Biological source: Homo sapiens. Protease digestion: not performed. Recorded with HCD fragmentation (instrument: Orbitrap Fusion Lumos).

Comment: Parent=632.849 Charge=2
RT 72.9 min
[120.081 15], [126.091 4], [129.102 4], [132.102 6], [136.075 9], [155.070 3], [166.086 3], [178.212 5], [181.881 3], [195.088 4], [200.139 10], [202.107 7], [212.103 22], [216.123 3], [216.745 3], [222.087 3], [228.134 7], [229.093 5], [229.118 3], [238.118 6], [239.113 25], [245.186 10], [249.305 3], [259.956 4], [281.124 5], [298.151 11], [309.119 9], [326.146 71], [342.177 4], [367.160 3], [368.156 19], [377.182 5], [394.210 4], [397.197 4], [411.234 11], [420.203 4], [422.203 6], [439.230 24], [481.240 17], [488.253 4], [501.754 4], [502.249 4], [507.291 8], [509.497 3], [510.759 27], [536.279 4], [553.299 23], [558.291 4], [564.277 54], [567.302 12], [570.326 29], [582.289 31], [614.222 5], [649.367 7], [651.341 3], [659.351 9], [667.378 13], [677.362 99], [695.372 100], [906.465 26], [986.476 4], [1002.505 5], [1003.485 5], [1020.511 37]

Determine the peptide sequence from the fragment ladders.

Precursor at m/z 632.849 and 2+, hence neutral mass 1263.683 Da.

Take water plus a proton (19.018) as the start and read the y series from the C-terminus:
y1 132.102: +113.084 = L/I
y2 245.186: +113.084 = L/I
y ion 570.326: +325.140 = an unassigned stretch
Step from the final y ion to the whole peptide (MH+): 694.36 = an unassigned stretch

b ladder, read from the N-terminal end, beginning with a proton (1.007):
b2 239.113: +238.106 = a mass that would fit H + T
b3 368.156: +129.043 = E
b4 481.240: +113.084 = L/I
b5 582.289: +101.049 = T
b6 695.372: +113.083 = L/I
b8 906.465: +211.093 = a mass that would fit N + P
b9 1020.511: +114.046 = N
Between the last b ion and the whole peptide (MH+ - H2O): 226.17 = a mass that would fit L/I + L/I

Sequence with mass gaps: {238.106}ELTL{211.093}NLL. L = Leu or Ile.

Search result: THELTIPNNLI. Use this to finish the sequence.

The gap of 238.106 is TH, calculated 238.107.
The gap of 211.093 is PN, calculated 211.096.
Total: 1263.682 Da calculated, 1263.683 Da from the precursor.

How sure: 99%
Ion assignments: b6 695.372, b6-H2O 677.362, PNN internal 326.146, b5-H2O 564.277, b9 1020.511, b5 582.289, y5 570.326, b9++ 510.759, b8 906.465, b2 239.113, IPNN internal 439.230, y5-NH3 553.299, PN internal 212.103, b3 368.156, b4 481.240, a6 667.378, b10++ 567.302, NL-CO internal 200.139, y2 245.186, NL internal 228.134, y1 132.102, NN internal 229.093, b9-NH3 1003.485, b9-H2O 1002.505, b9-NH3++ 502.249, NNL internal 342.177, b9-H2O++ 501.754, b10-H2O++ 558.291